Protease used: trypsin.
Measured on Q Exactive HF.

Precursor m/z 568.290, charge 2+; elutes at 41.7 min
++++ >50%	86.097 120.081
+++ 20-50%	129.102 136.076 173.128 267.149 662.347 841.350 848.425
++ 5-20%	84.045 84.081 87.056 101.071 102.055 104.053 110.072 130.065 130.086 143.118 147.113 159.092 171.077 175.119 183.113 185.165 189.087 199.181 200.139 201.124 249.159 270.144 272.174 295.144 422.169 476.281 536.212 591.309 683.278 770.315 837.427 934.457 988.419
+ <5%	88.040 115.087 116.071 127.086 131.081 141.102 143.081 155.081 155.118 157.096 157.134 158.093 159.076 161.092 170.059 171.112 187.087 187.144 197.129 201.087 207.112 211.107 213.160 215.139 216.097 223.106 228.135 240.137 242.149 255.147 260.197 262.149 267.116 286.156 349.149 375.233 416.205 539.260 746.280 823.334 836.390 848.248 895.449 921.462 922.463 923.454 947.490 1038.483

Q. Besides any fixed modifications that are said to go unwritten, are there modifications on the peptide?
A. No, none to report.

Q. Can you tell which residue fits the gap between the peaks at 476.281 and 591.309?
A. Observed 115.028, residue mass 115.027, matched to aspartate (D).

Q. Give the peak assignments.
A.
- 175.119: y_1
- 262.149: y_2
- 375.233: y_3
- 476.281: y_4
- 591.309: y_5
- 662.347: y_6
- 848.425: y_7
- 947.490: y_8
- 189.087: b_2
- 158.093: y_1-NH3
- 416.205: y_7-NH3(2+)
- 171.077: b_2-H2O
- 270.144: b_3-H2O
- 161.092: a_2
- 86.097: imm L/I
- 88.040: imm D
- 159.092: imm W

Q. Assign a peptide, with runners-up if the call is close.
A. STVWADTLSR, 0.99
Likely also present: FFASFNC(cam)DK [z=2] - y_1 147.113, b_2 295.144, y_3 422.169, y_4 536.212, y_5 683.278, y_6 770.315, y_7 841.350, y_8 988.419